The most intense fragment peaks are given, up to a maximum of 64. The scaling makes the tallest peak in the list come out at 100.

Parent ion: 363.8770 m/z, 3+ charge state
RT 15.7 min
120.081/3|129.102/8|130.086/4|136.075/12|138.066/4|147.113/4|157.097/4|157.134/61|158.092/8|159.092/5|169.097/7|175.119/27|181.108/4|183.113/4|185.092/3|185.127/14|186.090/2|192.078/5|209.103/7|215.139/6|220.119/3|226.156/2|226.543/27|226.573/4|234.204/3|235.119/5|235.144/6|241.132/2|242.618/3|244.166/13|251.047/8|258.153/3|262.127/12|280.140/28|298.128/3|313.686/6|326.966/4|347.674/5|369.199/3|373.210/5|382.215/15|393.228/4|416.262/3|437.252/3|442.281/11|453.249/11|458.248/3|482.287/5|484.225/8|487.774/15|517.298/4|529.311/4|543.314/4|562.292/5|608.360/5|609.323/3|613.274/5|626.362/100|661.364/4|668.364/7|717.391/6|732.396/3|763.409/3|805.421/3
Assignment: ALAAHPSPAVR
Estimated confidence: very strong, 99%
Calculated mass: 1088.6091 Da
Precursor error: +0.1 ppm
Bonds covered: 7 of 10
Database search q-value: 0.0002
Protein: Dihydroorotate oxidase (FOMPIDRAFT_1124023, S8FDL3)
Location: 284-294
Order not fixed by the main ion series: A1-L2, A9-V10
Labelled peaks:
120.081/3 ?|129.102/8 ?|130.086/4 ?|136.075/12 ?|138.066/4 ?|147.113/4 ?|157.097/4 int PS-CO|157.134/61 a2|158.092/8 y1-NH3|159.092/5 ?|169.097/7 int PA|175.119/27 y1|181.108/4 int AH-CO|183.113/4 ?|185.092/3 int PS|185.127/14 b2|186.090/2 ?|192.078/5 ?|209.103/7 int AH|215.139/6 ?|220.119/3 ?|226.156/2 ?|226.543/27 ?|226.573/4 ?|234.204/3 ?|235.119/5 int HP|235.144/6 ?|241.132/2 ?|242.618/3 ?|244.166/13 ?|251.047/8 ?|258.153/3 ?|262.127/12 ?|280.140/28 int AAH|298.128/3 ?|313.686/6 y6^2+|326.966/4 ?|347.674/5 ?|369.199/3 ?|373.210/5 b8^2+|382.215/15 y7^2+|393.228/4 ?|416.262/3 ?|437.252/3 ?|442.281/11 y4|453.249/11 y9^2+|458.248/3 b10^2+|482.287/5 ?|484.225/8 ?|487.774/15 ?|517.298/4 ?|529.311/4 y5|543.314/4 b6-H2O|562.292/5 ?|608.360/5 y6-H2O|609.323/3 ?|613.274/5 ?|626.362/100 y6|661.364/4 ?|668.364/7 ?|717.391/6 ?|732.396/3 ?|763.409/3 y7|805.421/3 ?

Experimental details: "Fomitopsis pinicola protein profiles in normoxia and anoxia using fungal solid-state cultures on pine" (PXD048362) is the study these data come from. Sample from Fomitopsis pinicola. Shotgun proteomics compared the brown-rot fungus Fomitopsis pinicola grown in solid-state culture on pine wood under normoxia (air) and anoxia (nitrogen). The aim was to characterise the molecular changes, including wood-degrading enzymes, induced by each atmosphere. Digestion: trypsin. Source instrument: Orbitrap Exploris 480.